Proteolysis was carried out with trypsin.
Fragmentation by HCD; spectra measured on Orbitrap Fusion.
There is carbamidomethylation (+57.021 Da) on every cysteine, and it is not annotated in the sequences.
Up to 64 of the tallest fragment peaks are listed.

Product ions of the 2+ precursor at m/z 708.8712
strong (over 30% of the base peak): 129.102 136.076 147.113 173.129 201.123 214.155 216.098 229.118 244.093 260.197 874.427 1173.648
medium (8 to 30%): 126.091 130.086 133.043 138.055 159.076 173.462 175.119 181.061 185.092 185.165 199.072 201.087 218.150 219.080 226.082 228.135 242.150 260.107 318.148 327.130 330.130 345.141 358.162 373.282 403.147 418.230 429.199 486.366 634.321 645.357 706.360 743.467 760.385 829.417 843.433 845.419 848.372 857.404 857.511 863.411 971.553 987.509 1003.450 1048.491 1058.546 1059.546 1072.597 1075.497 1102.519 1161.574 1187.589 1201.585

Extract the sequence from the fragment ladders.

Charge 2+ and m/z 708.8712 put the neutral mass of the precursor at 1415.728 Da.

The y-ion series, read from the C-terminus, with a start of 19.018 (water plus a proton):
y1 147.113: +128.095 = K
y2 260.197: +113.084 = L/I
y3 373.282: +113.085 = L/I
y4 486.366: +113.084 = L/I
y6 743.467: +257.101 = perhaps A + W, or C(+57.02) + P, or E + Q (order unknown)
y7 857.511: +114.044 = N
y8 971.553: +114.042 = N
y9 1072.597: +101.044 = T
y10 1173.648: +101.051 = T
Last y ion to MH+: 243.09 = perhaps D + Q, or E + N, or G + W (order unknown)

We read the b series from the N-terminus, starting from a proton (1.007):
b2 244.093: +243.086 = perhaps D + Q, or E + N, or G + W (order unknown)
b3 345.141: +101.048 = T

These singly charged ions give only part of the sequence: [gap 243.086]TTNN[gap 257.101]LLLK. Each L may be isoleucine.

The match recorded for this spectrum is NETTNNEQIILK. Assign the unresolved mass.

243.086: NE, 243.086 by calculation
257.101: EQ, 257.101 by calculation
The peptide's calculated mass is 1415.726 Da.

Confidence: secure
Interpreted peaks: 147.11 (y1), 260.20 (y2), 373.28 (y3), 486.37 (y4), 743.47 (y6), 857.51 (y7), 971.55 (y8), 1072.60 (y9), 1173.65 (y10), 244.09 (b2), 345.14 (b3), 129.10 (y1-H2O), 130.09 (y1-NH3), 226.08 (b2-H2O), 327.13 (b3-H2O), 216.10 (a2)